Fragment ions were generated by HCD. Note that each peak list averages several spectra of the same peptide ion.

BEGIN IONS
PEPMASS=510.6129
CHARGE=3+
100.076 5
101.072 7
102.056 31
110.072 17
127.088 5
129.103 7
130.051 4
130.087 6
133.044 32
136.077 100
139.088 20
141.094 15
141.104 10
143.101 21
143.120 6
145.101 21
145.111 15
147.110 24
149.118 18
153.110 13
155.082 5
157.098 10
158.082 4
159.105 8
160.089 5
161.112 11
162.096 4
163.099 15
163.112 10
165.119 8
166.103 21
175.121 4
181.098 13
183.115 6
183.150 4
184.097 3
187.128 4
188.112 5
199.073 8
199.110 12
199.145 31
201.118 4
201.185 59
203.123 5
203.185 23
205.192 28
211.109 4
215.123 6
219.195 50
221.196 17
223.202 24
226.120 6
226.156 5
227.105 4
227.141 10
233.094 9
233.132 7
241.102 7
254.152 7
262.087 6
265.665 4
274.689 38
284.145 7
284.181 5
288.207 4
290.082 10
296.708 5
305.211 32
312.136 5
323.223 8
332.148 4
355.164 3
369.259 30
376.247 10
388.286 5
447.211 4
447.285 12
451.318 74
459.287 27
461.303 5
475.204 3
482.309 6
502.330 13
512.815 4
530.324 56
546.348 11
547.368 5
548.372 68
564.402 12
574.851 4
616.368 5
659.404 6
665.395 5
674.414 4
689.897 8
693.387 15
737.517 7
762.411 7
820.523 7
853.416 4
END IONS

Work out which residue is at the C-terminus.
K, that is, lysine.

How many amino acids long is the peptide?
8 residues in total.

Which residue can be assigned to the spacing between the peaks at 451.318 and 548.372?
The two peaks differ by 97.054; this matches proline (P), residue mass 97.053.

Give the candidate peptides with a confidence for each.
[+304.2054]-PGAYC[+57.0215]EPK[+304.2054]
Certainty: 0.99

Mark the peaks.
136.077 = imm(Y), 451.318 = y1, 548.372 = y2, 530.324 = b3, 274.689 = y2^2+, 305.211 = whole tag, 133.044 = imm(C(cam)), 102.056 = imm(E), 459.287 = b2, 693.387 = b4, 502.330 = a3, 659.404 = y3-H2O, 665.395 = a4, 853.416 = b5

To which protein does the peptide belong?
Aconitate hydratase B (acnB, P36683), residues 400 to 407.